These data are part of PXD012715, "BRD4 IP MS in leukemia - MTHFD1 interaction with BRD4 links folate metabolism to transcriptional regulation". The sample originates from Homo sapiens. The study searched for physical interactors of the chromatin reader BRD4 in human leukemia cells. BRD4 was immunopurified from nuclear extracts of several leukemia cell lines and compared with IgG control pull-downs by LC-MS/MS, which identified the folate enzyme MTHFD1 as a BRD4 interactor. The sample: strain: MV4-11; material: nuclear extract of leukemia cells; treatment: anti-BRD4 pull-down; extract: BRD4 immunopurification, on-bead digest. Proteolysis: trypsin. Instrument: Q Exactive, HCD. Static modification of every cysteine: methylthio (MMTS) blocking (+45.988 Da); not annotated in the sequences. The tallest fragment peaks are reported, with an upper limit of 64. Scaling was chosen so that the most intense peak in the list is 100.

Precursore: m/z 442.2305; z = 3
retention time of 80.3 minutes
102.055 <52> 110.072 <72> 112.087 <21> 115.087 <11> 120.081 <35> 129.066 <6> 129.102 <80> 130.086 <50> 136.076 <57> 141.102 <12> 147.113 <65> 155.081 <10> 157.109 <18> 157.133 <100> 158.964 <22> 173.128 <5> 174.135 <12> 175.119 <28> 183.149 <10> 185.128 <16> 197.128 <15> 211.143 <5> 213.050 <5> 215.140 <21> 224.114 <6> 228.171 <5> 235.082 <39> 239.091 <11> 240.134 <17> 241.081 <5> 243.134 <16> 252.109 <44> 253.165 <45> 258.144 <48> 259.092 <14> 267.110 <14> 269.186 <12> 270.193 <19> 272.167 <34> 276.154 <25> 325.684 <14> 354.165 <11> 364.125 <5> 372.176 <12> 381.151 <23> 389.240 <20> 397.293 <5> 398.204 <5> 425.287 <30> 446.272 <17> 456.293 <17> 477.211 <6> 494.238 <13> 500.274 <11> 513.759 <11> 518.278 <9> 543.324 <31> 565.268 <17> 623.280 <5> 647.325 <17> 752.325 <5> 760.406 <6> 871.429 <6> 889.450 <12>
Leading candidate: ALNHEIEELEK
Conf.: secure, 99%
Mods: none
Calculated monoisotopic mass: 1323.6670 Da
Bond coverage: 9 of 10
Protein: Structural maintenance of chromosomes protein 2 (SMC2, O95347)
Residues: 276-286
Organism: Homo sapiens
Peaks accounted for:
imm(E)	102.06
imm(H)	110.07
y1-H2O	129.10
y1-NH3	130.09
y1	147.11
a2	157.13
b2	185.13
y2-H2O	258.14
y2	276.15
internal EIE-H2O	354.17
internal EIE	372.18
internal NHE	381.15
y3	389.24
internal LNHE	494.24
y4-H2O	500.27
y8^2	513.76
y4	518.28
b5	565.27
y5	647.33
y6	760.41
y7-H2O	871.43
y7	889.45